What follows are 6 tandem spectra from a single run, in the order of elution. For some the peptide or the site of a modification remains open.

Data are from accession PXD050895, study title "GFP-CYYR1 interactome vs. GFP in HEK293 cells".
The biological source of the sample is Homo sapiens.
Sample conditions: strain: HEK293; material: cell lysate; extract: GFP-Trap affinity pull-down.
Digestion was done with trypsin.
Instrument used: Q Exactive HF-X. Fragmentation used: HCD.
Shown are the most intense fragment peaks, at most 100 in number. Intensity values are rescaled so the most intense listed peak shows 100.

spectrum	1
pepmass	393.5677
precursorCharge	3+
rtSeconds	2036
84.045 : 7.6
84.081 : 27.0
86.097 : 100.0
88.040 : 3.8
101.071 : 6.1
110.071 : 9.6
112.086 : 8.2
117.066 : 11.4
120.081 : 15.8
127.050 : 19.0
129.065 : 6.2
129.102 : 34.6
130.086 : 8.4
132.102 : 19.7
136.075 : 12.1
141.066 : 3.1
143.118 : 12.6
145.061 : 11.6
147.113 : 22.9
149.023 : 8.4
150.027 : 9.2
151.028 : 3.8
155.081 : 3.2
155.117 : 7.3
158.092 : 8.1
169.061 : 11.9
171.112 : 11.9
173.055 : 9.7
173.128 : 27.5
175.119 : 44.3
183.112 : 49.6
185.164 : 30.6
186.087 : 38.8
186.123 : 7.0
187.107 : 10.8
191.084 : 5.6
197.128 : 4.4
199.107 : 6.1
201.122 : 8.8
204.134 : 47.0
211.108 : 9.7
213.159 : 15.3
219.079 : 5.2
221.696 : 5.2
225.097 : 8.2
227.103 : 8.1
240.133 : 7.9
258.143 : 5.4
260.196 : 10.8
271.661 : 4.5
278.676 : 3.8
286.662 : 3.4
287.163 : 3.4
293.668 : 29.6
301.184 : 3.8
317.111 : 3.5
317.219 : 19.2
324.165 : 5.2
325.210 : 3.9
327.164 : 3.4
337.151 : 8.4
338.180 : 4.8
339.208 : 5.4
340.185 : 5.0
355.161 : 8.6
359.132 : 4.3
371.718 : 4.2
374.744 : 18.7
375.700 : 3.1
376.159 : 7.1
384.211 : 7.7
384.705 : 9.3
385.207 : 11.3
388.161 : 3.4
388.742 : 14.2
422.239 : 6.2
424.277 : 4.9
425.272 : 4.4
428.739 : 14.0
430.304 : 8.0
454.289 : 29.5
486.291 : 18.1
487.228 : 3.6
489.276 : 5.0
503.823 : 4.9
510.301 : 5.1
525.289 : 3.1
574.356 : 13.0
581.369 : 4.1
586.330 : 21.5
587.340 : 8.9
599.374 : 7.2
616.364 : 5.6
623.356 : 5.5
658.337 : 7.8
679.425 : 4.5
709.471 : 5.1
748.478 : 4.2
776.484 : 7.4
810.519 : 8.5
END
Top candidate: GDVPTKRPPVL, fairly high, 95%
Order not fixed by the main ion series: G1-D2, K6-R7, P8-V10
Labelled peaks: [(86.097, "L/I immonium"), (454.289, "y(8)²⁺"), (84.081, "K-NH3 immonium"), (132.102, "y(1)"), (213.159, "y(2)-H2O"), (145.061, "a(2)"), (173.055, "b(2)"), (810.519, "y(7)"), (112.086, "R-NH3 immonium"), (709.471, "y(6)"), (503.823, "y(9)²⁺"), (425.272, "y(4)"), (88.040, "D immonium")]

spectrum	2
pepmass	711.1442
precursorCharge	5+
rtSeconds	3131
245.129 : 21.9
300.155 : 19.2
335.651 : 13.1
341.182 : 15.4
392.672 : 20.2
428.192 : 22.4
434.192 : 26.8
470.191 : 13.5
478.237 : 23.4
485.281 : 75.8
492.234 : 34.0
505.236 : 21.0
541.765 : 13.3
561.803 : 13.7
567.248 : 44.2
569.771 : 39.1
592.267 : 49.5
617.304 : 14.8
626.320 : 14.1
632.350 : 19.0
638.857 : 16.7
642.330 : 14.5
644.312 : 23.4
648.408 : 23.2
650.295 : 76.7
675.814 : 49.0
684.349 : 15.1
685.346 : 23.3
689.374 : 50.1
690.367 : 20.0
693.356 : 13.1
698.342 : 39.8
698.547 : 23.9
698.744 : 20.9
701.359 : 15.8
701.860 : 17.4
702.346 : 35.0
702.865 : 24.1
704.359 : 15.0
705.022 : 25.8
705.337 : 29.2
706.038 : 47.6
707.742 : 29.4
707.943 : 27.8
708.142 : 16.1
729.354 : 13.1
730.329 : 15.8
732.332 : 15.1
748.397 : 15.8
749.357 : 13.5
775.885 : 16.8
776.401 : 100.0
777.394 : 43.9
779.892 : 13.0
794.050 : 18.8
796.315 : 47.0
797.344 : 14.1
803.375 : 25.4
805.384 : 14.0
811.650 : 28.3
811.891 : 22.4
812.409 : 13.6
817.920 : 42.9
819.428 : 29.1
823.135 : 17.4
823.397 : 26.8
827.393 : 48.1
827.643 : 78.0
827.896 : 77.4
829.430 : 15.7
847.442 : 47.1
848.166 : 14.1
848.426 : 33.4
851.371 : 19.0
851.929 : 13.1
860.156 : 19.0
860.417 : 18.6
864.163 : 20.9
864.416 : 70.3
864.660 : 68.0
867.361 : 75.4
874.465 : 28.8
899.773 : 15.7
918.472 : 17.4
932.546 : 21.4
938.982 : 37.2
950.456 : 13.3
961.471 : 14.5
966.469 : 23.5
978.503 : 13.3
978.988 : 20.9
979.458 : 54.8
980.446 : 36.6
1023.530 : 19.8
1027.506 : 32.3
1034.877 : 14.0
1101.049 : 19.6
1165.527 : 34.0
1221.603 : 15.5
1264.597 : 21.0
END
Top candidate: PFSNSHNALKLRFPAEDEFPDLSAHNNHM(+15.99)AK at M+1, medium, 80%; else another sequence or form, very low, 20%
Labelled peaks: [(675.814, "y(12)²⁺"), (569.771, "y(10)²⁺"), (1027.506, "b(18)²⁺"), (434.192, "y(7)²⁺"), (685.346, "b(18)³⁺"), (428.192, "b(8)²⁺"), (245.129, "b(2)"), (392.672, "b(7)²⁺"), (1101.049, "b(19)²⁺"), (730.329, "y(6)"), (748.397, "b(13)-NH3²⁺"), (642.330, "b(17)³⁺"), (749.357, "y(13)²⁺"), (950.456, "b(9)-H2O"), (335.651, "b(6)²⁺")]

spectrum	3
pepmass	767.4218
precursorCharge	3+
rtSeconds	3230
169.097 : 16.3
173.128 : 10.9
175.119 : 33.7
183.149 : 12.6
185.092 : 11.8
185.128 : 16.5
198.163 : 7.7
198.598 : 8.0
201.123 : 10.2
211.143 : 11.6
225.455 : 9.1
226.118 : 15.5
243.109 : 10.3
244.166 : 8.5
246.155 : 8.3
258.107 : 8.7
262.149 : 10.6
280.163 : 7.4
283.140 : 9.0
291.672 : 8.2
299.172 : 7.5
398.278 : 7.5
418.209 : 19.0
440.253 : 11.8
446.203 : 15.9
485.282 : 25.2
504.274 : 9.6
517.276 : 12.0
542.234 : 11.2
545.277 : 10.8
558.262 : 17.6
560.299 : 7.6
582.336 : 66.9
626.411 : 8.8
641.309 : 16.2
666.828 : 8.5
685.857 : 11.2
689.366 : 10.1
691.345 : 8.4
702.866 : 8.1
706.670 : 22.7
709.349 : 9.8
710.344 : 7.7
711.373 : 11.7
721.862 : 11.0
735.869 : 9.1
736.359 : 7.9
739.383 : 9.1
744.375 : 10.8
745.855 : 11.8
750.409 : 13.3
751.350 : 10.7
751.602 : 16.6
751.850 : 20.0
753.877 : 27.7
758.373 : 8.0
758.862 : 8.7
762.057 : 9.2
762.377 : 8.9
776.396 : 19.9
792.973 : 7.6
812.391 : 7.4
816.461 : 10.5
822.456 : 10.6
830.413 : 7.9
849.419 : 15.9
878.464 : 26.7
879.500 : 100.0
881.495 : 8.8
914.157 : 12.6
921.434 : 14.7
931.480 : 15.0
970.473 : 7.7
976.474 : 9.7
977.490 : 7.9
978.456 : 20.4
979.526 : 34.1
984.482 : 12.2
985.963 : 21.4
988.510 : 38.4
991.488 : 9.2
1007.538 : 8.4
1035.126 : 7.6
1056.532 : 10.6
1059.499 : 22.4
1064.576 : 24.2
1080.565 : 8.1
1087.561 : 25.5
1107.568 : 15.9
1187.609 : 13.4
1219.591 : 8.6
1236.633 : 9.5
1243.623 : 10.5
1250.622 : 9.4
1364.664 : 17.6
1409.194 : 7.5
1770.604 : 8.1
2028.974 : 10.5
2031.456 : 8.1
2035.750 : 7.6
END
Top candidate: GEAFHVGKTPIVGQPSIPGGPVR, fairly high, 90%
Order not fixed by the main ion series: G1-A3, F4-H5, G7-V12, G13-Q14, P15-I17, G19-V22
Labelled peaks: [(879.500, "y(9)"), (582.336, "y(6)"), (175.119, "y(1)"), (485.282, "y(5)"), (1064.576, "y(11)"), (641.309, "b(6)"), (440.253, "y(9)²⁺"), (711.373, "b(14)²⁺"), (542.234, "b(5)"), (283.140, "int(GQP)"), (258.107, "b(3)"), (291.672, "y(6)²⁺"), (702.866, "b(14)-NH3²⁺"), (792.973, "y(16)-H2O²⁺"), (560.299, "b(11)-H2O²⁺")]

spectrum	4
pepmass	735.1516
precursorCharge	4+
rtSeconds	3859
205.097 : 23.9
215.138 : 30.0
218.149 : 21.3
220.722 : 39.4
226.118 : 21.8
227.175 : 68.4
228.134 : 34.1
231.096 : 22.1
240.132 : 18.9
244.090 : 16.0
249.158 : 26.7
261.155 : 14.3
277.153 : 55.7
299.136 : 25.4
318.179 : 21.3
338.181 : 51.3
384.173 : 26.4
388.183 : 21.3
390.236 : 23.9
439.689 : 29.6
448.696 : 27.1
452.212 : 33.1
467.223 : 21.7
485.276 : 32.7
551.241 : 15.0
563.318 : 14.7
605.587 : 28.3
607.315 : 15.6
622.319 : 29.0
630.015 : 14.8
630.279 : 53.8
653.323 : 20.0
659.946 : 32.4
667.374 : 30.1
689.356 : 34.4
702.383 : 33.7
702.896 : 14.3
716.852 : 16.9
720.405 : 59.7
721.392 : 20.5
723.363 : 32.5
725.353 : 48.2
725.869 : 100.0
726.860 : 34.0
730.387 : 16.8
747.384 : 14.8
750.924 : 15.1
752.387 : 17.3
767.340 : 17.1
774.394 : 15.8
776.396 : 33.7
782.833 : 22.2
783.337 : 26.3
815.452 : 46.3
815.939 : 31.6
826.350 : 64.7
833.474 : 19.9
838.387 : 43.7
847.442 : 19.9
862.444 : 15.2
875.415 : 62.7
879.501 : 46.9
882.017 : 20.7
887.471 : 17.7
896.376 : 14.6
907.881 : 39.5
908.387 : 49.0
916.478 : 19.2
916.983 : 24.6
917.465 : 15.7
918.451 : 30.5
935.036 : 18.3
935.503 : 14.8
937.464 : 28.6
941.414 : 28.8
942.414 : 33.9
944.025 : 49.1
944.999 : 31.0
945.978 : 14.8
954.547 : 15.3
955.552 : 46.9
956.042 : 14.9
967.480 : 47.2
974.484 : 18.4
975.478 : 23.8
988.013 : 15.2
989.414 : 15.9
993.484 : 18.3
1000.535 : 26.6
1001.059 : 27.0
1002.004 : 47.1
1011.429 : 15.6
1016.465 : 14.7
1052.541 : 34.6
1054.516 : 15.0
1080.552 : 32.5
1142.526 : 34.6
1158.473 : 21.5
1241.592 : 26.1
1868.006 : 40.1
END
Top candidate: ELHINLIPNKQDRTLTIVDTGIGM(+15.99)TK at M+1, fairly high, 90%
Order not fixed by the main ion series: E1-I4, P8-T16, G21-I22, G23-K26
Labelled peaks: [(720.405, "b(6)"), (944.025, "b(16)²⁺"), (815.452, "y(22)³⁺"), (838.387, "y(8)"), (1052.541, "y(19)²⁺"), (702.383, "b(6)-H2O"), (452.212, "y(4)"), (723.363, "y(7)"), (667.374, "b(17)³⁺"), (215.138, "a(2)"), (622.319, "y(6)"), (937.464, "y(9)"), (833.474, "b(7)"), (935.036, "b(16)-H2O²⁺"), (730.387, "prec-H2O⁴⁺"), (774.394, "y(8)-CH4SO"), (607.315, "b(5)"), (935.503, "b(16)-NH3²⁺")]

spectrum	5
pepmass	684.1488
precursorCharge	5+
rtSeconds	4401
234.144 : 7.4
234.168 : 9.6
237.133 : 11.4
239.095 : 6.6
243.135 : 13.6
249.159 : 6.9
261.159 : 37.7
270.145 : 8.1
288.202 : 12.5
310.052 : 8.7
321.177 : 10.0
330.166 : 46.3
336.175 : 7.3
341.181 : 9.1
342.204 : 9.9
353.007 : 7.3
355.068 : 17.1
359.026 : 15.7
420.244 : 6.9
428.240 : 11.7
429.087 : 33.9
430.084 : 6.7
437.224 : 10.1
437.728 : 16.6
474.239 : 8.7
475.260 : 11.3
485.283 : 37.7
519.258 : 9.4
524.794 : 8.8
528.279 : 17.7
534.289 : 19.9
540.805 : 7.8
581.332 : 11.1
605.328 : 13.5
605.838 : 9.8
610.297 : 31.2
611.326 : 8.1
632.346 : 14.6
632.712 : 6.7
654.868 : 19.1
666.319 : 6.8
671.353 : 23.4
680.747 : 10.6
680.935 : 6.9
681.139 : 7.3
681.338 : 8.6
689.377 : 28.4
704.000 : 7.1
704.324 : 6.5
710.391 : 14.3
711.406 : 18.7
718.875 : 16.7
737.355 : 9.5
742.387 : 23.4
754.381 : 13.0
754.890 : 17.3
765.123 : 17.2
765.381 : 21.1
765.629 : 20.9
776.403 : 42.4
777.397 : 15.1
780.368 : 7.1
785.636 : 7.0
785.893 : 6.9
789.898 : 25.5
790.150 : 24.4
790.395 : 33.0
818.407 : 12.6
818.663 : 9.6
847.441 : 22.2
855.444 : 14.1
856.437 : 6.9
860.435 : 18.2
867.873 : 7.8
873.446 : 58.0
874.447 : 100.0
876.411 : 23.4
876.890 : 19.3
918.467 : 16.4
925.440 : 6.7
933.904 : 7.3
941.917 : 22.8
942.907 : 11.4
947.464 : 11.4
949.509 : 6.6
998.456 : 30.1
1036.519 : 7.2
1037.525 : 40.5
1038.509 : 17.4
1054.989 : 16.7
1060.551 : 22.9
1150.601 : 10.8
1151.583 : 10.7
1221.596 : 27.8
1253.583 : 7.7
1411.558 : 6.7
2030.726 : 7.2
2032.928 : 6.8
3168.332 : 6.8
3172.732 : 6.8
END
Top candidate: FLVHNVKELEVLLM(+15.99)CNKSYCAE(-18.01)IAHNVSSK, low, 60%; else FLVHNVKELEVLLM(+15.99)CNKS(-18.01)YCAEIAHNVSSK, very low, 30%; else another sequence or form, very low, 10%
Same sequence; the site is what is uncertain.
Labelled peaks for the leading candidate: [(1037.525, "y(10)"), (261.159, "b(2)"), (998.456, "y(18)²⁺"), (671.353, "y(6)"), (742.387, "y(7)"), (941.917, "y(17)²⁺"), (534.289, "y(5)"), (654.868, "b(11)²⁺"), (711.406, "b(12)²⁺"), (1054.989, "y(19)²⁺"), (710.391, "b(6)"), (605.328, "b(10)²⁺"), (428.240, "y(8)²⁺"), (475.260, "b(8)-H2O²⁺"), (680.747, "prec-NH3⁵⁺"), (321.177, "y(3)"), (342.204, "int(LEV)"), (611.326, "b(5)"), (540.805, "b(9)²⁺"), (234.144, "y(2)"), (336.175, "y(6)²⁺"), (420.244, "y(4)"), (949.509, "b(8)-H2O")]

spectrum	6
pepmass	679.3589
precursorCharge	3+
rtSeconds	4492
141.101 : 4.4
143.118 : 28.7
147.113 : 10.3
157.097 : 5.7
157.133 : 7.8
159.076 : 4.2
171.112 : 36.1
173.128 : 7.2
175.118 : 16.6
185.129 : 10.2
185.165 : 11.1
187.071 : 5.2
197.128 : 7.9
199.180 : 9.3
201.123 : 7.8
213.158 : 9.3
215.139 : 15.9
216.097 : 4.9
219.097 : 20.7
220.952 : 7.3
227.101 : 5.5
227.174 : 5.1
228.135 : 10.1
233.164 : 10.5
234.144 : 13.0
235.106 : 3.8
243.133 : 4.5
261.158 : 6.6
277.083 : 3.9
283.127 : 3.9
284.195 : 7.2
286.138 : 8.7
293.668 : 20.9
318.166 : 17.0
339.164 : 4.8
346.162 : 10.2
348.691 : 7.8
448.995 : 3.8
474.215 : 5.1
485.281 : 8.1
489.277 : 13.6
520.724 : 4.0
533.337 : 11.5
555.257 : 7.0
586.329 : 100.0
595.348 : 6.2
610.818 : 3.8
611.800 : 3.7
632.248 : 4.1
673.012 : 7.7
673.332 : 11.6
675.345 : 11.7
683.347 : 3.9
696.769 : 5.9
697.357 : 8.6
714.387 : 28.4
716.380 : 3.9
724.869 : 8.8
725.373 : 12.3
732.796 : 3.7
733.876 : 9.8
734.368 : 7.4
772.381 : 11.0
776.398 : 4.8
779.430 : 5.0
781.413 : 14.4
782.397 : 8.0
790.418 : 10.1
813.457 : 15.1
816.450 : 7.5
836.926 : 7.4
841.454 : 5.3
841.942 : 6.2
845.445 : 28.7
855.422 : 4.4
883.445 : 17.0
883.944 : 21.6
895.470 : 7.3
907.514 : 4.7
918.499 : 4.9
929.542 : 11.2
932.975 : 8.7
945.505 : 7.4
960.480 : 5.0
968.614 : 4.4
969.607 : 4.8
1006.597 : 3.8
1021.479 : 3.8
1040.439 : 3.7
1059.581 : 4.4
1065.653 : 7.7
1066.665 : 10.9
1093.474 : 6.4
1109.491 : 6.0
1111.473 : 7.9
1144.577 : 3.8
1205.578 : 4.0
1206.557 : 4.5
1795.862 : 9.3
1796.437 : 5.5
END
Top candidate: VAVGELTDEDVKMITSLSK at M+1, high, 99%
Order not fixed by the main ion series: V1-A2, G4-E5, D8-D10, M13-L17
Labelled peaks: [(171.112, "b(2)"), (143.118, "a(2)"), (883.944, "y(16)²⁺+i"), (883.445, "y(16)²⁺"), (781.413, "y(14)-H2O²⁺"), (234.144, "y(2)"), (725.373, "y(13)-H2O²⁺+i"), (147.113, "y(1)"), (790.418, "y(14)²⁺"), (733.876, "y(13)²⁺"), (724.869, "y(13)-H2O²⁺"), (932.975, "y(17)²⁺"), (673.012, "prec-H2O³⁺"), (779.430, "y(7)"), (907.514, "y(8)"), (683.347, "y(12)²⁺"), (1006.597, "y(9)")]